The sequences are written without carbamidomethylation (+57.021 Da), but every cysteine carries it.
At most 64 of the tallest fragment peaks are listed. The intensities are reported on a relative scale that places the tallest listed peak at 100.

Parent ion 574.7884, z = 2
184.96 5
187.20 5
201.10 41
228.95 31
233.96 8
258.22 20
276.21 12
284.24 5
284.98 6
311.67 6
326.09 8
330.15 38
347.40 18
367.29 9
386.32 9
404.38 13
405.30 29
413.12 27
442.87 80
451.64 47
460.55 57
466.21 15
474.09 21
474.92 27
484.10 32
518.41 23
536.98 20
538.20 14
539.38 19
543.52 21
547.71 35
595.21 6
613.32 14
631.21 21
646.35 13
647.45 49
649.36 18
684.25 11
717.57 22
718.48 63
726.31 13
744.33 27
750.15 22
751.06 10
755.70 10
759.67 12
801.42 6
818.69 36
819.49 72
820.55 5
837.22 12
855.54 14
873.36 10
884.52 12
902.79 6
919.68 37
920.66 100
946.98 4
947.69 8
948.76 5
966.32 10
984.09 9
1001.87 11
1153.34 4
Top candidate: DLTTAEIEQ[+0.9840]K (secure)
Modifications: deamidation on Q9
Monoisotopic mass: 1147.5608 Da
Share of listed intensity explained: 45%
Cleavages seen: 7 of 9
Residues whose order the peaks leave open: D1-L2, Q9-K10
Ion assignments:
m/z 276.21: y2
m/z 405.30: y3
m/z 518.41: y4
m/z 647.45: y5
m/z 718.48: y6
m/z 819.49: y7
m/z 920.66: y8
m/z 228.95: b2
m/z 330.15: b3
m/z 631.21: b6
m/z 744.33: b7
m/z 873.36: b8
m/z 258.22: y2-H2O
m/z 801.42: y7-H2O
m/z 413.12: b4-H2O
m/z 613.32: b6-H2O
m/z 726.31: b7-H2O
m/z 855.54: b8-H2O
m/z 201.10: a2
m/z 820.55: y7 isotope

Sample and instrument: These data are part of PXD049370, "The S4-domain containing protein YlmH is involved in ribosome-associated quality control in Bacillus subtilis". The sample was obtained from Bacillus subtilis subsp. subtilis str. 168. The study looks for new ribosome rescue factors in Bacillus subtilis and identifies YlmH as a ribosome-associated quality control factor. Proteomics of anti-FLAG pull-downs (YlmH-FLAG, other tagged proteins and an untagged control) confirmed that YlmH co-purifies with 50S ribosomal subunit proteins. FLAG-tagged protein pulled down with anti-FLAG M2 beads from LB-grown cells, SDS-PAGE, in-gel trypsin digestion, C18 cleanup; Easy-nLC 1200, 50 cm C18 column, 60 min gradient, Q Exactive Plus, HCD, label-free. The sample: strain: 168; material: cells; medium: LB; extract: anti-FLAG affinity pull-down, in-gel tryptic digest. Proteins were proteolysed with trypsin. The mass spectrometer used for acquisition was Q Exactive Plus. Expect fragment mass errors of up to 0.5 m/z.